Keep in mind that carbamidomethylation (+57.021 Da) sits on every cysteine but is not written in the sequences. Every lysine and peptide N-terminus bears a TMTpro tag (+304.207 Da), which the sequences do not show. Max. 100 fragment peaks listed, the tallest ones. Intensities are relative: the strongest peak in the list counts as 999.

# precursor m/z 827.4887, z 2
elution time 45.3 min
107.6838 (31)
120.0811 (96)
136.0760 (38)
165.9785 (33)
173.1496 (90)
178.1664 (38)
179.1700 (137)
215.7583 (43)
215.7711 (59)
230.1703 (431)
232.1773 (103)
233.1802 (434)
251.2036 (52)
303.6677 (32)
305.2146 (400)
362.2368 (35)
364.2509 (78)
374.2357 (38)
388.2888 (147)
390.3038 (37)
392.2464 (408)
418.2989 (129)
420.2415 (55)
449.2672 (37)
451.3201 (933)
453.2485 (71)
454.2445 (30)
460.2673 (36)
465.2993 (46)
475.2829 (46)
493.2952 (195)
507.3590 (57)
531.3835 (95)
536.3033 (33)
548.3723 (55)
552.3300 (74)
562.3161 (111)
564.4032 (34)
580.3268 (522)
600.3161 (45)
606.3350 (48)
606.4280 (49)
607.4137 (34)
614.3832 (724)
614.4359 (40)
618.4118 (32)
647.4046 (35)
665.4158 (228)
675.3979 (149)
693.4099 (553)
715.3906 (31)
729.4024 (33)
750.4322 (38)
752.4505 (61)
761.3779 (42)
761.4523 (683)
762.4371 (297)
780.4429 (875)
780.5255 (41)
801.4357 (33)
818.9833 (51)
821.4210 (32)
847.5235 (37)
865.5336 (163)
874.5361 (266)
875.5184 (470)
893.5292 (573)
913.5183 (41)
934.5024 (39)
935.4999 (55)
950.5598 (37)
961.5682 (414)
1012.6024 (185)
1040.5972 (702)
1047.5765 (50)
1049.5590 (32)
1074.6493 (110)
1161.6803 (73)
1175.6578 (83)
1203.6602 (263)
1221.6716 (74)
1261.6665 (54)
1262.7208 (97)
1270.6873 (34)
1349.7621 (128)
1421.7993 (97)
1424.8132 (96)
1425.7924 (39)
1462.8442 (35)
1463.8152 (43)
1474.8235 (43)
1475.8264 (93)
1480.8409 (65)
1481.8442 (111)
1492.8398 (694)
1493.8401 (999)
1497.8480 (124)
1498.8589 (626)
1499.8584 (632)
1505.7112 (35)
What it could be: {"STSLSLFYK": "99%"}
Theoretical neutral mass: 1652.9635 Da; Intensity explained: 58%; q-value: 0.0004; Species: Homo sapiens; Order not fixed by the main ion series: none
Matched peaks:
| m/z | ion |
|---|---|
| 120.0811 | imm. F |
| 136.0760 | imm. Y |
| 305.2146 | cleaved tag |
| 364.2509 | a1 |
| 392.2464 | b1 |
| 451.3201 | y1 |
| 465.2993 | a2 |
| 475.2829 | b2-18 |
| 493.2952 | b2 |
| 552.3300 | a3 |
| 562.3161 | b3-18 |
| 580.3268 | b3 |
| 614.3832 | y2 |
| 665.4158 | a4 |
| 675.3979 | b4-18 |
| 693.4099 | b4 |
| 752.4505 | a5 |
| 761.4523 | y3 |
| 762.4371 | b5-18 |
| 780.4429 | b5 |
| 818.9833 | parent-17^2 |
| 865.5336 | a6 |
| 874.5361 | y4 |
| 875.5184 | b6-18 |
| 893.5292 | b6 |
| 961.5682 | y5 |
| 1012.6024 | a7 |
| 1040.5972 | b7 |
| 1074.6493 | y6 |
| 1161.6803 | y7 |
| 1175.6578 | a8 |
| 1203.6602 | b8 |
| 1262.7208 | y8 |

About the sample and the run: The sample originates from Homo sapiens. Thermal proteome profiling of 20 childhood B cell precursor acute lymphoblastic leukemia cell lines was used to detect functional proteoform groups from peptide melting curves and to link proteoform thermal stability to drug sensitivity. Each TMTpro 16-plex set combines eight heating temperatures (41–63 °C) of two cell lines and was deeply fractionated by HiRIEF before LC-MS/MS. Experimental condition: material: cells; health: childhood B cell precursor acute lymphoblastic leukemia; extract: soluble protein after heat treatment; fraction: 56. Digestion of the proteins employed trypsin. Spectra were acquired by HCD fragmentation; the instrument was Q Exactive HF.